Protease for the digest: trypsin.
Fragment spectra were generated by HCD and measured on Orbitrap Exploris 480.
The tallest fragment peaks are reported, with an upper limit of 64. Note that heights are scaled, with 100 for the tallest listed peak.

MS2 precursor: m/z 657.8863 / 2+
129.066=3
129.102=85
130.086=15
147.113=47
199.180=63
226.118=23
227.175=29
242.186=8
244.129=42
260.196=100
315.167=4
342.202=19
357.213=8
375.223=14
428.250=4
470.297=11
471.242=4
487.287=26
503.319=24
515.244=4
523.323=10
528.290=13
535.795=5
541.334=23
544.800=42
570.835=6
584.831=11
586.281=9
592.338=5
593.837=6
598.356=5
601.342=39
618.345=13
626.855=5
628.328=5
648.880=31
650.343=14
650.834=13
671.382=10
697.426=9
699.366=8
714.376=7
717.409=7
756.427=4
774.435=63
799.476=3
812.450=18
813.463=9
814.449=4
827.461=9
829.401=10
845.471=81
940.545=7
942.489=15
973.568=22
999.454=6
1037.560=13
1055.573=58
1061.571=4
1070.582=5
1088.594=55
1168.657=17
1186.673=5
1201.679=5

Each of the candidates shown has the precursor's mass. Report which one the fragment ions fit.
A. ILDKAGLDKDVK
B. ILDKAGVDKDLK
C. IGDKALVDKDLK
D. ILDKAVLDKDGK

B, peptide ILDKAGVDKDLK. b and y ions matched in the spectrum: 17 for A, 26 for B, 16 for C and 15 for D.

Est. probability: 0.99
Explained peaks:
* 129.066 = internal AG
* 129.102 = y1-H2O
* 130.086 = y1-NH3
* 147.113 = y1
* 199.180 = a2
* 227.175 = b2
* 242.186 = y2-H2O
* 244.129 = internal DK
* 260.196 = y2
* 315.167 = internal DKA
* 342.202 = b3
* 357.213 = y3-H2O
* 375.223 = y3
* 428.250 = internal LDKA
* 470.297 = b4
* 487.287 = y9^2
* 503.319 = y4
* 523.323 = b5-H2O
* 528.290 = b10^2
* 535.795 = y10-H2O^2
* 541.334 = b5
* 544.800 = y10^2
* 584.831 = b11^2
* 592.338 = y11-H2O^2
* 598.356 = b6
* 601.342 = y11^2
* 618.345 = y5
* 648.880 = parent-H2O^2
* 697.426 = b7
* 717.409 = y6
* 756.427 = y7-H2O
* 774.435 = y7
* 812.450 = b8
* 827.461 = y8-H2O
* 845.471 = y8
* 940.545 = b9
* 973.568 = y9
* 1037.560 = b10-H2O
* 1055.573 = b10
* 1070.582 = y10-H2O
* 1088.594 = y10
* 1168.657 = b11
* 1201.679 = y11